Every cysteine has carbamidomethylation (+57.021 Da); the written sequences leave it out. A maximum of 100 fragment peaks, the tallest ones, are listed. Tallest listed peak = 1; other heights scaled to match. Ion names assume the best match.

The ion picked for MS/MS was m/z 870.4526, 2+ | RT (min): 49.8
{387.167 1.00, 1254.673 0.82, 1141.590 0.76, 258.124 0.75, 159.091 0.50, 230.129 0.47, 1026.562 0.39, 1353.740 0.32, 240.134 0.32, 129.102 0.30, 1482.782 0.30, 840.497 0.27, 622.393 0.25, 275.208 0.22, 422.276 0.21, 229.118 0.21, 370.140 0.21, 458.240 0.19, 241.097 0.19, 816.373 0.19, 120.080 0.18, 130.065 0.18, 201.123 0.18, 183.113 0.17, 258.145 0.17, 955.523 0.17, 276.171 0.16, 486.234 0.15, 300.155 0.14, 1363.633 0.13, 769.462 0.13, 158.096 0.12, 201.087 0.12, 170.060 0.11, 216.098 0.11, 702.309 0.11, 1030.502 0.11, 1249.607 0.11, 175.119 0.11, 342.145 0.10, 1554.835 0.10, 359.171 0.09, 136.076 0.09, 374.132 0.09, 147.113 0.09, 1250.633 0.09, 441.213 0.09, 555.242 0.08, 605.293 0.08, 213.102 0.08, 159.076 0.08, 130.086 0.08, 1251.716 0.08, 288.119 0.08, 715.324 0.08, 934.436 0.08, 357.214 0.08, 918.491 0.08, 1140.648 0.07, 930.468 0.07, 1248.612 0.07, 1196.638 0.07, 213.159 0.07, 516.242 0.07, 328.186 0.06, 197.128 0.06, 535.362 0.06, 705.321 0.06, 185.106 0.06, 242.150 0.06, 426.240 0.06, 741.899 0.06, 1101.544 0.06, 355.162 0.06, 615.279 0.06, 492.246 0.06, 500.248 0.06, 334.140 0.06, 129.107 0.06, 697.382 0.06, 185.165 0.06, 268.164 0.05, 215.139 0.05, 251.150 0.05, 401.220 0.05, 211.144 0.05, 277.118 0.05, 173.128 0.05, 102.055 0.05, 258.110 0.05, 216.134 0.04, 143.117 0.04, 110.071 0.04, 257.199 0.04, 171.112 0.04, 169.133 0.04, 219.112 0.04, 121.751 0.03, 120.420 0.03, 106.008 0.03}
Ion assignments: 387.167 b_3, 1254.673 y_11, 1141.590 y_10, 258.124 b_2, 159.091 imm W, 230.129 a_2, 1026.562 y_9, 1353.740 y_12, 129.102 y_1-H2O, 1482.782 y_13, 840.497 y_7, 622.393 y_5, 275.208 y_2, 422.276 y_3, 229.118 internal EV, 458.240 a_4, 120.080 imm F, 201.123 internal SL, 183.113 internal SL-H2O, 955.523 y_8, 276.171 internal FK, 486.234 b_4, 300.155 internal AEV, 769.462 y_6, 201.087 internal AE, 359.171 a_3, 147.113 y_1, 130.086 y_1-NH3, 213.159 internal VL, 328.186 internal VLD, 535.362 y_4, 741.899 y_13²⁺, 334.140 internal DAF, 185.165 internal VL-CO, 173.128 internal SL-CO, 102.055 imm E, 258.110 internal ADA, 257.199 y_2-H2O, 219.112 internal AF
Possible peptides:
  WAEVLDADAFSLFKK - high
Mods: none
Theoretical neutral mass: 1738.8930 Da
Mass error: -1.4 ppm
Intensity explained: 64%
Bonds covered: 13 of 14
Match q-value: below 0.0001
Observed mass: 1738.891 Da

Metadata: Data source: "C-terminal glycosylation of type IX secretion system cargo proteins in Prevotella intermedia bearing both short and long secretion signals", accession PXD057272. The sample material stems from Prevotella intermedia ATCC 25611 = DSM 20706. Recorded for this sample: strain: ATCC 25611; medium: brain-heart infusion and tryptic soy broth with hemin, vitamin K and cysteine; time: 24 h growth. Proteins were proteolysed with trypsin. The spectra were recorded on Orbitrap Fusion Lumos.